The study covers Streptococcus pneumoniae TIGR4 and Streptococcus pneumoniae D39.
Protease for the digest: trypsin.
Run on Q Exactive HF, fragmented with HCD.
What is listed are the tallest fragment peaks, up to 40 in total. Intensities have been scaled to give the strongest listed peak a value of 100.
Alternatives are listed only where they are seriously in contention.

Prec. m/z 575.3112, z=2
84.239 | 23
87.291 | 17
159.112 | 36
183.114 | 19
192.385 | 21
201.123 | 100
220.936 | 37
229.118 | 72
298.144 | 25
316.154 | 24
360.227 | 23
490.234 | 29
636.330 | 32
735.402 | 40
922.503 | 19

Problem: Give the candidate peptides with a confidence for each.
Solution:
1) VESVVFENVK (0.99)

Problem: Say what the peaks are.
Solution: a2 (201.123) | b2 (229.118) | b3-H2O (298.144) | b3 (316.154) | y3 (360.227) | y5 (636.330) | y6 (735.402)